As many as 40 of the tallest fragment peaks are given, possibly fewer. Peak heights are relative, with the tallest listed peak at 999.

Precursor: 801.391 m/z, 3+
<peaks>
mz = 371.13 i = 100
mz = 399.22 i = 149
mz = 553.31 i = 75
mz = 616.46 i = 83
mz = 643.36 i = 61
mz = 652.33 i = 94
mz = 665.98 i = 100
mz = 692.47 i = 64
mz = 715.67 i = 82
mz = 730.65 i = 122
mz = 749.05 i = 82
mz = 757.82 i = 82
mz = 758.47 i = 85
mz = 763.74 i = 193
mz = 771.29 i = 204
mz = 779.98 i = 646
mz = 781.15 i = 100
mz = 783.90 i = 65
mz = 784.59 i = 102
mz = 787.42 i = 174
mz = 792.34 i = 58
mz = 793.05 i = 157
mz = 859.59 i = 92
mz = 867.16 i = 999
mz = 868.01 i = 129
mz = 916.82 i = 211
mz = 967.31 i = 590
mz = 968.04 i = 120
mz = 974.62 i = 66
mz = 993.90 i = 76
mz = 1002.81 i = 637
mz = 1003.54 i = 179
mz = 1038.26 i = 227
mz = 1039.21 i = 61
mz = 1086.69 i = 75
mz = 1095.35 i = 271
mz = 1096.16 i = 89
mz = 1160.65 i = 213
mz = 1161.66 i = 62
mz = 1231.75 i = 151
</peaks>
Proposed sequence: (+43.01)-AVNAATVPHVDGYIDESTESRK
Estimated probability: 0.35
Alternative assignments: something else, 0.65
Observed mass: 2401.151 Da
Explained peaks: a4 (371.13), b4 (399.22), b6-H2O (553.31), b7-H2O (652.33), y19³⁺ (692.47), y20³⁺ (730.65), y21³⁺ (763.74), b15²⁺ (783.90), y15²⁺ (867.16), y16²⁺ (916.82), y17²⁺ (967.31), y18²⁺ (1002.81), b10 (1003.54), y19²⁺ (1038.26), y20²⁺ (1095.35)

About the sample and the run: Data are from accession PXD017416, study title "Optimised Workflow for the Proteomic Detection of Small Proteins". This sample is of Bacillus subtilis subsp. subtilis str. 168 origin. The sample: strain: 168 trp+; material: cells; extract: Lys-C digest; method: LTQ Orbitrap Elite, CID. Precursor fragmentation: CID. The fragment scans are low resolution (about ±0.5 m/z).